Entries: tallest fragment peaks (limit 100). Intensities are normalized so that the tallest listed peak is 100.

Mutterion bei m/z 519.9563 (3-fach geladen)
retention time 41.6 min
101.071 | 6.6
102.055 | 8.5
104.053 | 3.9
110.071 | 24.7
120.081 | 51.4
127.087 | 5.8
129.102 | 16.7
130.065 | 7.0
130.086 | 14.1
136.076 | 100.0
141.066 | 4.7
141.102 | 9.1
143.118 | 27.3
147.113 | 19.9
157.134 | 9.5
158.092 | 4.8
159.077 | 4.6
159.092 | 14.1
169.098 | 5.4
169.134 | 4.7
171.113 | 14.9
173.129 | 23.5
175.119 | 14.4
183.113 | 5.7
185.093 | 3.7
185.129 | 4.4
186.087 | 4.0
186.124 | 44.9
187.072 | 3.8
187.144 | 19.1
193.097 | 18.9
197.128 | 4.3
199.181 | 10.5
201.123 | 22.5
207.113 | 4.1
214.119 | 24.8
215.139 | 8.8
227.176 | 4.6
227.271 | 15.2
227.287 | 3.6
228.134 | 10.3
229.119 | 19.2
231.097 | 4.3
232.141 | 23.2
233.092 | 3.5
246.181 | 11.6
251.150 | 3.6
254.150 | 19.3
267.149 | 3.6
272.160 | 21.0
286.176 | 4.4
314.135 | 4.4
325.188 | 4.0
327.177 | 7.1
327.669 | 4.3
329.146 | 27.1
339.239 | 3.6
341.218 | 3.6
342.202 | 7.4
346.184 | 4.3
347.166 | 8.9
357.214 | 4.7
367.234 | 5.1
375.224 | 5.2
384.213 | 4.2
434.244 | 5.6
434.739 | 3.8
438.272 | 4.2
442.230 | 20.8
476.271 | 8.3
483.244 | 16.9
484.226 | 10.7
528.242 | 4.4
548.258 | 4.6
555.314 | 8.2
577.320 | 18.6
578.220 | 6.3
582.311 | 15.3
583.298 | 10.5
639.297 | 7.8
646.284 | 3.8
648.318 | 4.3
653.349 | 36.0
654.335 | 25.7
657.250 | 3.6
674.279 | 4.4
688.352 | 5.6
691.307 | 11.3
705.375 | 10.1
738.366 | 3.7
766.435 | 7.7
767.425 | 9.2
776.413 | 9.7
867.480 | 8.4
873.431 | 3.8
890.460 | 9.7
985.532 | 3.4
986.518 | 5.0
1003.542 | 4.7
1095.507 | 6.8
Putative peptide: NVDIILNAQTTEVK
Match confidence: 99%
Other possibilities: n/a
Modifications: none | Formula: C67H116N18O24 | Calculated monoisotopic mass: 1556.8410 Da | Precursor error: +3.9 ppm | Cleavages seen: 12 of 13 | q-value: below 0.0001 | Stretches of unproven order: N1-V2
Ions assigned: a_2 at 186.124; b_3 at 329.146; b_2 at 214.119; b_4 at 442.230; y_1 at 147.113; y_5 at 577.320; y_1-18 at 129.102; y_1-17 at 130.086; y_2 at 246.181; y_6 at 705.375; y_7 at 776.413; y_8 at 890.460; Imm-E at 102.055; y_4 at 476.271; b_5 at 555.314; internal DII at 342.202; Imm-Q at 101.071; y_6-17 at 688.352; y_3 at 375.224; y_9-17 at 986.518; y_3-18 at 357.214; y_9 at 1003.542; y_8-17 at 873.431; internal ILN at 341.218; y_9-18 at 985.532

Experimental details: enzyme=trypsin. Ions fragmented via HCD.